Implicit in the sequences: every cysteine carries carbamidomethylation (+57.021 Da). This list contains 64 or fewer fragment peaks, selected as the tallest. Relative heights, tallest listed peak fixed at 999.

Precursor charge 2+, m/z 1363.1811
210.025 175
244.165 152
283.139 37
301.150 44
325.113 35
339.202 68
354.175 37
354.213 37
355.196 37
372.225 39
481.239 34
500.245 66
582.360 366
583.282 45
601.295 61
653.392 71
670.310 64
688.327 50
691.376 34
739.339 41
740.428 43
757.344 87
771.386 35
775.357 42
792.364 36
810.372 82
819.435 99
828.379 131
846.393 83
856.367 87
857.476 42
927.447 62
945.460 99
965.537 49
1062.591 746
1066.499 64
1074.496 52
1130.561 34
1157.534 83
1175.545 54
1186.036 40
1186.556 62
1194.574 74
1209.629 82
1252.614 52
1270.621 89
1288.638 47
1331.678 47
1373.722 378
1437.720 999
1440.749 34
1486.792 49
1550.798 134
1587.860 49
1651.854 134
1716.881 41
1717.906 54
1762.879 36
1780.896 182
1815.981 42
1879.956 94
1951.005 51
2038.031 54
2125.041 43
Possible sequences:
1. AAASAQTSSAVETLPMM(+15.99)PPQSAPIQPK - good
Matched intensity: 83%
Backbone bonds with an ion: 18 of 26
From protein: Treacle protein (Tcof1, O08784)
Residues: 937-963
Taxon: Mus musculus
Residues the ladder does not order: A1-S4, A5-Q6, P15-M16, P19-Q20, P23-I24, P26-K27
Explained peaks: 244.165 -> y2, 283.139 -> b4-H2O, 301.150 -> b4, 339.202 -> internal PIQ, 354.175 -> b5-H2O, 354.213 -> y3-H2O, 355.196 -> y3-NH3, 372.225 -> y3, 481.239 -> internal PPQSA, 500.245 -> b6, 582.360 -> y5, 583.282 -> b7-H2O, 601.295 -> b7, 653.392 -> y6, 670.310 -> b8-H2O, 688.327 -> b8, 740.428 -> y7, 757.344 -> b9-H2O, 775.357 -> b9, 828.379 -> b10-H2O, 846.393 -> b10, 927.447 -> b11-H2O, 945.460 -> b11, 965.537 -> y9, 1062.591 -> y10, 1074.496 -> b12, 1157.534 -> b13-H2O, 1175.545 -> b13, 1209.629 -> y11, 1270.621 -> b14-H2O, 1288.638 -> b14, 1373.722 -> y13-CH4SO, 1437.720 -> y13, 1486.792 -> y14-CH4SO, 1550.798 -> y14, 1587.860 -> y15-CH4SO, 1651.854 -> y15, 1716.881 -> y16-CH4SO, 1717.906 -> y16-CH4SO M+1, 1762.879 -> y16-H2O, 1780.896 -> y16, 1815.981 -> y17-CH4SO, 1879.956 -> y17, 1951.005 -> y18, 2038.031 -> y19, 2125.041 -> y20

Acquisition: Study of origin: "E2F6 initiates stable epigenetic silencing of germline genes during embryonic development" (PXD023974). The sample originates from Mus musculus. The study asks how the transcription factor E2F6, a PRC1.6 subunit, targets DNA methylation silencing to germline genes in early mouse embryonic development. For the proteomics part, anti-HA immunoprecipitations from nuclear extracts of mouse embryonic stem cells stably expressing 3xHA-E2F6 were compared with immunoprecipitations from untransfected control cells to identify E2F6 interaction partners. Sample details: strain: E14TG2a embryonic stem cells; material: nuclear extract; genotype: 3xHA-E2F6 expressing; treatment: anti-HA immunoprecipitation. Data were collected on Q Exactive Plus.